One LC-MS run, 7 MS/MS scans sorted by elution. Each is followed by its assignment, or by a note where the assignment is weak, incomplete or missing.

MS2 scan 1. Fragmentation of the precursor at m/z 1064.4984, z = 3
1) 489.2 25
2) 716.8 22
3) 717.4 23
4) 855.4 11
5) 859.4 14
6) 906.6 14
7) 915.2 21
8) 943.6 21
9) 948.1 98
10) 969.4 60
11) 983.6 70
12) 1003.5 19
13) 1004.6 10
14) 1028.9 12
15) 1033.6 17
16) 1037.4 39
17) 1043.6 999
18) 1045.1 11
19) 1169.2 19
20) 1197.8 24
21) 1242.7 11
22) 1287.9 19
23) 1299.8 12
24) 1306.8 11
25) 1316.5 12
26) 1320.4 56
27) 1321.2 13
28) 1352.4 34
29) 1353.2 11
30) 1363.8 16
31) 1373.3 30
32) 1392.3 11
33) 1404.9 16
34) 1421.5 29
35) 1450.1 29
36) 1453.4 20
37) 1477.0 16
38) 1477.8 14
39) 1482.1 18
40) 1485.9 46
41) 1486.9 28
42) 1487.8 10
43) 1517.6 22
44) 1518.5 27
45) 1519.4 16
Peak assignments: 489.2 is y5; 716.8 is y15^2+; 1197.8 is y26^2+; 1453.4 is y31^2+; 969.4 is y31^3+; 1352.4 is b27^2+; 1037.4 is a9
Best hit: (+229.16)-GPP(+15.99)GP(+15.99)MGPP(+15.99)GLAGP(+15.99)PGESGREGSP(+15.99)GAEGSP(+15.99)GR
ID confidence: 20%
Not ruled out: (+229.16)-GPP(+15.99)GP(+15.99)MGP(+15.99)PGLAGPP(+15.99)GESGREGSP(+15.99)GAEGSP(+15.99)GR, 10%
The peaks do not settle the modification site.
Neutral mass: 3190.473 Da

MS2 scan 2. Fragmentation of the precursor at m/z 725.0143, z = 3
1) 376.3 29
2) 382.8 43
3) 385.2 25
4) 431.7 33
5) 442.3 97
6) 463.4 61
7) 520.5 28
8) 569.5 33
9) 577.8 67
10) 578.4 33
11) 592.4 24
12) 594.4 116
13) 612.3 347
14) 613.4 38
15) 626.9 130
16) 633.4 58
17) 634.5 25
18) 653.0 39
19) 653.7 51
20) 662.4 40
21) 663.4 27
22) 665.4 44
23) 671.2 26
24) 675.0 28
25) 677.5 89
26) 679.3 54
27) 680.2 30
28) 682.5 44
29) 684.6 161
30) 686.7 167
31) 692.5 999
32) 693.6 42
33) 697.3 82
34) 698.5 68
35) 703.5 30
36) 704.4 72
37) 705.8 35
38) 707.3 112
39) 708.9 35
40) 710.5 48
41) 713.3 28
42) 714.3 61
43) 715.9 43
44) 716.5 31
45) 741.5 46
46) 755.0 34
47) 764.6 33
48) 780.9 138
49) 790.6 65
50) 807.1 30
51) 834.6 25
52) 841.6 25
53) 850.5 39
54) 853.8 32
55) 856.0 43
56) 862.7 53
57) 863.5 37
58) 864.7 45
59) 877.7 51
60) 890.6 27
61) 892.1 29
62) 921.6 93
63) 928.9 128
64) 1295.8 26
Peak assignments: 376.3 is y1; 463.4 is y2; 594.4 is y3; 665.4 is y4; 921.6 is y7; 569.5 is b8^2+; 626.9 is b9^2+; 442.3 is b10^3+; 755.0 is b12^2+; 790.6 is b13^2+; 856.0 is b14^2+; 592.4 is b3-H3PO4; 764.6 is b5-H3PO4; 382.8 is b5-H3PO4^2+; 520.5 is b8-H3PO4^2+; 577.8 is b9-H3PO4^2+; 677.5 is b11-H3PO4^2+; 741.5 is b13-H3PO4^2+; 807.1 is b14-H3PO4^2+; 692.5 is precursor-H3PO4^3+
Best hit: (+229.16)-RHS(+79.97)GDFGADAQGAMSK(+229.16)
ID confidence: 95%
Backbone bonds with an ion: 7 of 15
Neutral mass: 2172.021 Da

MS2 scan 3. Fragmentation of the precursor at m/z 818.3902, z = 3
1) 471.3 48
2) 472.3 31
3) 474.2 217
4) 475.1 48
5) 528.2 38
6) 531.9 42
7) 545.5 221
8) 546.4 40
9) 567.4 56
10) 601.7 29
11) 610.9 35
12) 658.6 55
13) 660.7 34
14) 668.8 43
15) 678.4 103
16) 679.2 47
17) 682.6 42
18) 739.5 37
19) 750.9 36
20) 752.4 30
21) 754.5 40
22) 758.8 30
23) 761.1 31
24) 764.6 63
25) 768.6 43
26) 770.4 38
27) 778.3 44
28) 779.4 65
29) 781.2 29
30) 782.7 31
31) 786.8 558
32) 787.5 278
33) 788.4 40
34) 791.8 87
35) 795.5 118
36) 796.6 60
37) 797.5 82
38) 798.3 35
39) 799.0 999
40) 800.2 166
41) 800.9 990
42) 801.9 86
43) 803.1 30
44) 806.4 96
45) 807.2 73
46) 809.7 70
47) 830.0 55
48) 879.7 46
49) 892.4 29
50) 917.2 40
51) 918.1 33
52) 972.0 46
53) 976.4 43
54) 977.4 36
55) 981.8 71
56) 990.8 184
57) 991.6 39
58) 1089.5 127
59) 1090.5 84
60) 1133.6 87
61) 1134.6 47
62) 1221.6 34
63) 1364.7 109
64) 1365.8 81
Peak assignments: 474.2 is y4; 678.4 is y6; 806.4 is y7; 1089.5 is y10; 545.5 is y10^2+; 830.0 is y17^2+; 471.3 is b3; 795.5 is b7; 1133.6 is b11; 610.9 is b12^2+; 1364.7 is b14; 739.5 is b15^2+; 917.2 is b19^2+; 990.8 is b20^2+; 475.1 is y4 M+1; 679.2 is y6 M+1; 796.6 is b7 M+1; 1090.5 is y10 M+1; 1134.6 is b11 M+1; 1365.8 is b14 M+1
Best hit: (+229.16)-GP(+15.99)AGPP(+15.99)GPP(+15.99)GASGSP(+15.99)GLQGM(+15.99)P(+15.99)GER
ID confidence: 35%
Neutral mass: 2452.149 Da

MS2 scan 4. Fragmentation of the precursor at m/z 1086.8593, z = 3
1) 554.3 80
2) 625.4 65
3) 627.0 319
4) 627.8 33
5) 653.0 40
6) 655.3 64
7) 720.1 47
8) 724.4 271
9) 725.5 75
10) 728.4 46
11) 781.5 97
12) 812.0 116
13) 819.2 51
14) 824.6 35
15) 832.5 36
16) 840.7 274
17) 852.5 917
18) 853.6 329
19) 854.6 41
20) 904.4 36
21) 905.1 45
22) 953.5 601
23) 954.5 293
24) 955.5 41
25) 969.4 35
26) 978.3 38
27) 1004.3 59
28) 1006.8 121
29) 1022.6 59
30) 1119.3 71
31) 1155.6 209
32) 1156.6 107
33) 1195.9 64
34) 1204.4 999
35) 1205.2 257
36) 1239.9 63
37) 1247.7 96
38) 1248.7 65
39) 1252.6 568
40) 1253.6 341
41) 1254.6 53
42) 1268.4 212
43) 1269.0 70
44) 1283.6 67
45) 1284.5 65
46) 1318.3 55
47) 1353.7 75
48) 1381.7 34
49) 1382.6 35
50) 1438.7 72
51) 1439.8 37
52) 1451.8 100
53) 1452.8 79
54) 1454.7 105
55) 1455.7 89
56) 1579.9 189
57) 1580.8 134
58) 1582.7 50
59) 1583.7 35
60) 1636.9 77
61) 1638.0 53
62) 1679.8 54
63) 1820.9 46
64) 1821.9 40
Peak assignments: 655.3 is y7; 953.5 is y10; 1252.6 is y13; 627.0 is y13^2+; 1438.7 is y15; 812.0 is y17^2+; 1679.8 is y18; 840.7 is y18^2+; 904.4 is y19^2+; 1006.8 is y21^2+; 1119.3 is y23^2+; 1204.4 is y25^2+; 1268.4 is y27^2+; 625.4 is b5; 724.4 is b6; 781.5 is b7; 852.5 is b8; 1022.6 is b10; 1247.7 is b12; 1451.8 is b14; 1579.9 is b15; 1636.9 is b16; 819.2 is b16^2+; 1820.9 is b18; 824.6 is a8; 554.3 is y6 or b4; 725.5 is b6 M+1; 853.6 is b8 M+1; 954.5 is y10 M+1; 1248.7 is b12 M+1; 1253.6 is y13 M+1; 1439.8 is y15 M+1; 1452.8 is b14 M+1; 1580.8 is b15 M+1; 1638.0 is b16 M+1; 1821.9 is b18 M+1
Best hit: (+229.16)-GPP(+15.99)GAVGAP(+15.99)GPQGFQGP(+15.99)AGEP(+15.99)GEP(+15.99)GQTGPAGPR
ID confidence: 60%
Not ruled out: (+229.16)-GPP(+15.99)GAVGAPGP(+15.99)QGFQGP(+15.99)AGEP(+15.99)GEP(+15.99)GQTGPAGPR, 5%
The peaks do not settle the modification site.
Neutral mass: 3257.556 Da

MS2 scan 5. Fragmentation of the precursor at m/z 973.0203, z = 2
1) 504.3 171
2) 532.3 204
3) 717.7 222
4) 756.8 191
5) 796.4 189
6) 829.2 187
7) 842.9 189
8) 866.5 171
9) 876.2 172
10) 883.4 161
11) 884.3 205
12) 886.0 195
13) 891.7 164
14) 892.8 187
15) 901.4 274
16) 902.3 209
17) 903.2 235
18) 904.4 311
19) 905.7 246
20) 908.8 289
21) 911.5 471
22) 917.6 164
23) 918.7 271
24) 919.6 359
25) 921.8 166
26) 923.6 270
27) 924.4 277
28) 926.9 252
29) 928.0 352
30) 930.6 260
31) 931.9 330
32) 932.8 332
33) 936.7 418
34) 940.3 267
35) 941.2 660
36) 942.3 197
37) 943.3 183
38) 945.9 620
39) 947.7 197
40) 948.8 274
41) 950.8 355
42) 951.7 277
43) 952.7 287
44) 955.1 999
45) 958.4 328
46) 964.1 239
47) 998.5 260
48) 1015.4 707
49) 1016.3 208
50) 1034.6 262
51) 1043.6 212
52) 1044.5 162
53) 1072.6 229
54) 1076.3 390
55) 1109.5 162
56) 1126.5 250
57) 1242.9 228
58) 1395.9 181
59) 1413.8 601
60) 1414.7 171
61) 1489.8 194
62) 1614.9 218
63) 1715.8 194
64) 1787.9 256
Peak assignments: 911.5 is y9; 998.5 is y10; 1126.5 is y11; 1413.8 is y13; 1614.9 is y15; 532.3 is b3; 947.7 is b6; 1034.6 is b7; 1489.8 is b12; 796.4 is y8-H2O; 1109.5 is y11-NH3; 930.6 is b6-NH3; 504.3 is a3; 964.1 is precursor-H2O^2+; 1414.7 is y13 M+1
Best hit: (+229.16)-TSNPW(+3.99)QSPSGTLPALR
ID confidence: 40%
Neutral mass: 1944.026 Da

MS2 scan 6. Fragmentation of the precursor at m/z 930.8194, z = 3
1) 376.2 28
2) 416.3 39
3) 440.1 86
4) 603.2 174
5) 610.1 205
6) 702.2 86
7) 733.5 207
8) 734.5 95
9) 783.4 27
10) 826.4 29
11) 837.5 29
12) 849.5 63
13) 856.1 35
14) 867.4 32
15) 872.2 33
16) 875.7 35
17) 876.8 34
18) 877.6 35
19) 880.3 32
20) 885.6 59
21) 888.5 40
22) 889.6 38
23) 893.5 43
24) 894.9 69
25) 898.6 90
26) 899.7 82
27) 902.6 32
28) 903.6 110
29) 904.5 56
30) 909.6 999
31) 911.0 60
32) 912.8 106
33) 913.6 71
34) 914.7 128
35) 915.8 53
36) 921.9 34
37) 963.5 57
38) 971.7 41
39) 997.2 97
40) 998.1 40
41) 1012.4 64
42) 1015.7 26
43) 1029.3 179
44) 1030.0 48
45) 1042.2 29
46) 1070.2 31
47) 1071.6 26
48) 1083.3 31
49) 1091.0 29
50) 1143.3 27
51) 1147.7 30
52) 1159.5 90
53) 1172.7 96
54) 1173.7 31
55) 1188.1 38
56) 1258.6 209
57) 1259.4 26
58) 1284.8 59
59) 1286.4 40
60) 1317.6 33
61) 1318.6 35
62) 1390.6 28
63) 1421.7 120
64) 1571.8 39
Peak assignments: 376.2 is y1; 733.5 is y4; 1147.7 is y6; 885.6 is y12^2+; 971.7 is y14^2+; 416.3 is b2; 963.5 is b7; 1571.8 is b13; 1029.3 is b16^2+; 610.1 is y7^2+ or y13^3+; 734.5 is y4 M+1
Best hit: (+229.16)-ADAM(+15.99)TLDGGTMFDAGK(+229.16)PPYK(+229.16) picked at isotope +1
ID confidence: 85%
Backbone bonds with an ion: 8 of 19
Neutral mass: 2789.436 Da (M+1 peak)

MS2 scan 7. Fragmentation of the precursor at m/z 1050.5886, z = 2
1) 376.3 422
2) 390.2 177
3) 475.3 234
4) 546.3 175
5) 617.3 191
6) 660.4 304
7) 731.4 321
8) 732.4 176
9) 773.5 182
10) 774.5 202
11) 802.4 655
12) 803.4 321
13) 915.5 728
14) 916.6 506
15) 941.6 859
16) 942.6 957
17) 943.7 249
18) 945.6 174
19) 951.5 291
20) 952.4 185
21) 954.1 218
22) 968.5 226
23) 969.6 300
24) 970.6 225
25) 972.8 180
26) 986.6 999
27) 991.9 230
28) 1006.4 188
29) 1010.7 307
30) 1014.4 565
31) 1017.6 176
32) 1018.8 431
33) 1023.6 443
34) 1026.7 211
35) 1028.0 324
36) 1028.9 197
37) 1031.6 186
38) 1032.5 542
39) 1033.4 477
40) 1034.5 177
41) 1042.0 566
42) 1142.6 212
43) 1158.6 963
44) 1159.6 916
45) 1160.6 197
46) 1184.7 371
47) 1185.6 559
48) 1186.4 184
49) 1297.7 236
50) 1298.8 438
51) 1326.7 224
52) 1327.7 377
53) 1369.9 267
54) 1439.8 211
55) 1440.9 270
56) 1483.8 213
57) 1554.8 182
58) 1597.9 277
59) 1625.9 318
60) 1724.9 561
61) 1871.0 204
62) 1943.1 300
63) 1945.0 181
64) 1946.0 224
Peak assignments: 376.3 is y1; 546.3 is y3; 660.4 is y4; 773.5 is y5; 941.6 is y7; 1185.6 is y9; 1298.8 is y10; 1369.9 is y11; 1483.8 is y12; 1597.9 is y13; 390.2 is b1; 617.3 is b3; 731.4 is b4; 802.4 is b5; 915.5 is b6; 1327.7 is b10; 1440.9 is b11; 1554.8 is b12; 1625.9 is b13; 1724.9 is b14; 1142.6 is b8-NH3; 774.5 is a5; 475.3 is y2 or a2; 1042.0 is precursor-H2O^2+; 732.4 is b4 M+1; 803.4 is b5 M+1; 916.6 is b6 M+1; 1186.4 is y9 M+1
Best hit: (+229.16)-C(+57.02)LNNAIEN(+0.98)PALNAVK(+229.16)
ID confidence: 80%
Neutral mass: 2099.163 Da

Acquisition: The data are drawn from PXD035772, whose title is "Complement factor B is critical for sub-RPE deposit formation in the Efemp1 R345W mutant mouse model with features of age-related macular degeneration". Taxon: Mus musculus. The proteins had been digested by trypsin. Spectra were acquired by CID fragmentation; the instrument was Orbitrap Fusion Lumos. Fragment m/z values are accurate only to about 0.5.